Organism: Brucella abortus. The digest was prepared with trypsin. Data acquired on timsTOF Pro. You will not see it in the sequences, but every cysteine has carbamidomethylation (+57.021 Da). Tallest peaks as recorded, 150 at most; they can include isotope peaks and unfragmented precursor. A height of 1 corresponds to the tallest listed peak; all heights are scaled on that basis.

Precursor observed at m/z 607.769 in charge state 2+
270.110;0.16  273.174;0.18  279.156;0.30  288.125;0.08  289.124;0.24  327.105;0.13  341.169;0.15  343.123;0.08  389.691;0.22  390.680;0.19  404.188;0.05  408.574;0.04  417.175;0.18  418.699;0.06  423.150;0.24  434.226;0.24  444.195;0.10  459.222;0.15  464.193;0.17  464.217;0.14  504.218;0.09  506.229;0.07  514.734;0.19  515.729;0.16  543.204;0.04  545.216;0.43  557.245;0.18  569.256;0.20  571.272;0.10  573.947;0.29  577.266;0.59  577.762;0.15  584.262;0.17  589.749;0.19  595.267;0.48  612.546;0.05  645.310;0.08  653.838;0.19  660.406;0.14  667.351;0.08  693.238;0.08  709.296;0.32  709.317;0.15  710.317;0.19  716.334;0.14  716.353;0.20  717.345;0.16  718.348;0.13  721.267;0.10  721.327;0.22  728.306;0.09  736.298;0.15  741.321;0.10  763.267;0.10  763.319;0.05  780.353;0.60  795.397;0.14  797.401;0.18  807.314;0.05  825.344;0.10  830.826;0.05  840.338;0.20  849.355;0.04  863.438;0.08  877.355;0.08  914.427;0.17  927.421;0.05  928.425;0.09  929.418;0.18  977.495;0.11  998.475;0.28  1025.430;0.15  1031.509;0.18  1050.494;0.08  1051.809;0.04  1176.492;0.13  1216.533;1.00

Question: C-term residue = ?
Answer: Arginine [R].

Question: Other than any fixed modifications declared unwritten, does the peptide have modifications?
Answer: Yes, this peptide has oxidation on M9.

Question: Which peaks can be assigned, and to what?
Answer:
b3-H2O 270.110
b3 288.125
y6^2 390.680
b4-H2O 417.175
y7^2 464.217
b5 506.229
y9^2 557.245
y4-H2O 577.266
y4 595.267
y5 709.317
y6-CH4SO 716.353
b7-NH3 763.267
y6-NH3 763.319
y6 780.353
y7 927.421
y8 998.475

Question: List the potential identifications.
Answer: {"TDAFANCLM(+15.99)R": "99%"}

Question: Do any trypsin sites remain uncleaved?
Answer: The peptide contains none.

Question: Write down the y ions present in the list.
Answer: y4, y5, y6, y7, y8 and y9.

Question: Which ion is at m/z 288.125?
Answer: m/z 288.125 is identified as b3, representing the first 3 residues (TDA), charge 1+.